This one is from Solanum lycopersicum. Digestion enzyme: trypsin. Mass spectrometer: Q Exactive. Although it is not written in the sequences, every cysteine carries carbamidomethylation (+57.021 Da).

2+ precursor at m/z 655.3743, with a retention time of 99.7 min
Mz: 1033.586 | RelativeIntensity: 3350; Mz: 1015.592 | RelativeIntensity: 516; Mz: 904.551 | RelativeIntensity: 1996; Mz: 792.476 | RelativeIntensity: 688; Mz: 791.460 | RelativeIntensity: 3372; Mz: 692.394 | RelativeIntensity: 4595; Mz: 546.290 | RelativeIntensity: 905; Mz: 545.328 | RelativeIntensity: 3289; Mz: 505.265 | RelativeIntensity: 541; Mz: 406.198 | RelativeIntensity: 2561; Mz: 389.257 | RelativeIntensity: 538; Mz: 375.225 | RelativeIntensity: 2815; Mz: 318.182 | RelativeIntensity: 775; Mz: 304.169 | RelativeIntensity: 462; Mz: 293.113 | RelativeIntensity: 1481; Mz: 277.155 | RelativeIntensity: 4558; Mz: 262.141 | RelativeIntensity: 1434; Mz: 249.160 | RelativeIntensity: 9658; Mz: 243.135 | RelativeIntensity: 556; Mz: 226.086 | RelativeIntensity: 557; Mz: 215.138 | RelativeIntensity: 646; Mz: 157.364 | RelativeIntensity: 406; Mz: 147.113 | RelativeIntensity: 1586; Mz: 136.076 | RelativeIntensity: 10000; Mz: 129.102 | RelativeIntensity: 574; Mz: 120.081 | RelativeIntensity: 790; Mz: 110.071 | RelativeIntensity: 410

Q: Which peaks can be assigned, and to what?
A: 120.08 (immonium F), 129.10 (y1-H2O), 136.08 (immonium Y), 147.11 (y1), 215.14 (EI-CO internal), 243.14 (EI internal), 249.16 (a2), 262.14 (y2), 277.16 (b2), 293.11 (YE internal), 318.18 (FGI internal), 375.23 (y3), 406.20 (b3), 505.27 (YEIV internal), 545.33 (y5), 692.39 (y6), 791.46 (y7), 904.55 (y8), 1015.59 (y9-H2O), 1033.59 (y9)

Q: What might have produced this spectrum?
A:
  LYEIVFGILDK	near certain, 99%

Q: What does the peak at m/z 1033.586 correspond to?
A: The signal at m/z 1033.586 corresponds to y9, namely the last 9 residues (EIVFGILDK), charge 1+.

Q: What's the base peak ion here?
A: m/z 136.076 is immonium Y: the immonium ion of tyrosine.

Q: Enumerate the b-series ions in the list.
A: b2 and b3.

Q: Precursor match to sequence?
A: With a calculated m/z of 655.3737, the error comes to +0.8 ppm.